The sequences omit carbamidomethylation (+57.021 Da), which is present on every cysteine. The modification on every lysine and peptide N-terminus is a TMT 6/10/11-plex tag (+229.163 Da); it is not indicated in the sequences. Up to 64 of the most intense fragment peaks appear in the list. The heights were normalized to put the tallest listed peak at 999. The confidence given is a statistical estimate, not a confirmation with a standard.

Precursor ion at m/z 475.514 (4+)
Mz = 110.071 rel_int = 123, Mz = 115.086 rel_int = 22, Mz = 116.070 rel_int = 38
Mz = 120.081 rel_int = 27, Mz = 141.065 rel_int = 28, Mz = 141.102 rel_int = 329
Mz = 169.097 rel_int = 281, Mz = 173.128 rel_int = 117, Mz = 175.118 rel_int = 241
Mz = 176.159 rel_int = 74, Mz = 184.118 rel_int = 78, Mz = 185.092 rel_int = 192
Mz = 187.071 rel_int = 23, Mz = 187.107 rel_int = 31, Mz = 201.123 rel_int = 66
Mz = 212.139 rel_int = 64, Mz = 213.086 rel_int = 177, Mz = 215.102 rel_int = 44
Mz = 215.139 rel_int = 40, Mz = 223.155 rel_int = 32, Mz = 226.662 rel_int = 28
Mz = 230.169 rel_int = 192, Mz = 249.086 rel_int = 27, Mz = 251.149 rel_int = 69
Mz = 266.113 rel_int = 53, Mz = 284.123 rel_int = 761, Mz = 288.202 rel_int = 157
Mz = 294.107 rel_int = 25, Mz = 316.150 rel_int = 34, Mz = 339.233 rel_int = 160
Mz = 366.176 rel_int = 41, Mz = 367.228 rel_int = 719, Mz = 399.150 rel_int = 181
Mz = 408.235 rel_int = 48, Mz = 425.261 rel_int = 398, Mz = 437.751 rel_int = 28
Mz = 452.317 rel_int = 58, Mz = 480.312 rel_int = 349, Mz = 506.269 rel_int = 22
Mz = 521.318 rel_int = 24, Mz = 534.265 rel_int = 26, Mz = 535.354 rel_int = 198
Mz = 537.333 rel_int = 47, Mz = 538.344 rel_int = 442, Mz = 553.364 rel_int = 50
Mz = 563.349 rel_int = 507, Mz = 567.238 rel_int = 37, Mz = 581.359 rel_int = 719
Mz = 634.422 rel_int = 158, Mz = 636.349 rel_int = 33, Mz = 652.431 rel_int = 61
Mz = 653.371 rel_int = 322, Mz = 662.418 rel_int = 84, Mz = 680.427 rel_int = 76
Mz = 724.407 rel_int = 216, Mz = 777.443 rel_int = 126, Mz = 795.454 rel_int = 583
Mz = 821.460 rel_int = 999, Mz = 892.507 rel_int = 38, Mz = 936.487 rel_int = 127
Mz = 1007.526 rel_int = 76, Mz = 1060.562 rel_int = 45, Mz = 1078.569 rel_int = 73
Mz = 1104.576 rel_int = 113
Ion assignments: y7 (821.460), internal DPA (284.123), b1 (367.228), b3 (581.359), b5 (795.454), b3-H2O (563.349), y4 (538.344), y3 (425.261), b2 (480.312), internal PA-CO (141.102), y5 (653.371), internal PA (169.097), y1 (175.118), y6 (724.407), tag ion (230.169), internal DP-CO (185.092), internal DPAD (399.150), internal DP (213.086), a1 (339.233), y2 (288.202), y8 (936.487), b5-H2O (777.443), imm. H (110.071), internal TV-CO (173.128), y10 (1104.576), b4-H2O (662.418), b1(2+) (184.118), b4 (680.427), y9 (1007.526), b8 (1078.569), internal IH (251.149), internal TV (201.123), a4 (652.431), a2 (452.317), a3 (553.364), y3-NH3 (408.235), b8-H2O (1060.562), internal VD (215.102), internal DIH (366.176), internal LT (215.139), b6 (892.507), internal PADPAD (567.238), internal TVD (316.150), y5-NH3 (636.349), internal IH-CO (223.155), internal VD-CO (187.107), b6-H2O(2+) (437.751), internal PADIH (534.265), y4-NH3 (521.318), internal AD (187.071)
Best candidate: HLTVDPADPADIHLR
Probability: 0.99
Alternatives: none
Modified residues: only the fixed ones
Monoisotopic mass: 1898.0213 Da
Matched intensity: 92%
Precursor neutral mass: 1898.027 Da
Stretches of unproven order: none

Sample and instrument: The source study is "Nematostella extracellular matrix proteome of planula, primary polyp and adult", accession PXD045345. The sample was obtained from Nematostella vectensis. Cleavage enzyme: trypsin. What were the spectra measured on? Q Exactive.